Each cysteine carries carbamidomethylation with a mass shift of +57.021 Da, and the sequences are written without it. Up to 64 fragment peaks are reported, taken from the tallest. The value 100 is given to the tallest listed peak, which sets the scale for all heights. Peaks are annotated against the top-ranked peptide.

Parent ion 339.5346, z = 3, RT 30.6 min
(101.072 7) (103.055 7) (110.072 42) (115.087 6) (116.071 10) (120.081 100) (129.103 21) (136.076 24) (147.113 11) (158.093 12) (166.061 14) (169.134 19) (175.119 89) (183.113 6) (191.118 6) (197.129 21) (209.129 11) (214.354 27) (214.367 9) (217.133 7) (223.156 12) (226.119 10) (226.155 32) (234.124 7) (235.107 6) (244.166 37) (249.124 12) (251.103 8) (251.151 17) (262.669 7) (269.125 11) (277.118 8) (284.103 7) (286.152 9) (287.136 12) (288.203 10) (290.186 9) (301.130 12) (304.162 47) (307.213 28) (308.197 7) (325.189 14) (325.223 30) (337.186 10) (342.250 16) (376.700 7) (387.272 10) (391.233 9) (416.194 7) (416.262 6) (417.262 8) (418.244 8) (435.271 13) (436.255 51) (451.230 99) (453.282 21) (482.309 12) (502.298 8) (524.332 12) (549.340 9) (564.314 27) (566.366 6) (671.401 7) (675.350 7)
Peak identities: 175.119 = y1, 304.162 = y2, 451.230 = y3, 226.119 = y3^2, 564.314 = y4, 226.155 = b2, 325.223 = b3, 453.282 = b4, 566.366 = b5, 158.093 = y1-NH3, 286.152 = y2-H2O, 287.136 = y2-NH3, 675.350 = y5-NH3, 209.129 = b2-NH3, 307.213 = b3-H2O, 308.197 = b3-NH3, 435.271 = b4-H2O, 436.255 = b4-NH3, 549.340 = b5-NH3, 169.134 = int. PV-CO, 197.129 = int. PV, 249.124 = int. FE-CO, 277.118 = int. FE, 325.189 = int. PVQ, 101.072 = imm. Q, 120.081 = imm. F
Match: KPVQIFER (99%)
Modifications: none
Molecular formula: C47H77N13O12
Theoretical neutral mass: 1015.5815 Da
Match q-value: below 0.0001
Protein: Deoxyguanosine kinase, mitochondrial (DGUOK, Q16854)
Residues: 135-142
Protein's organism: Homo sapiens
Residues the ladder does not order: K1-P2

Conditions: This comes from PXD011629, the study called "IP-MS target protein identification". Conditions of this sample: material: SDS-PAGE gel band of immunoprecipitate; treatment: immunoprecipitation with monoclonal antibody; extract: antibody pull-down, in-gel digest. Enzyme: trypsin. Fragmentation method: HCD.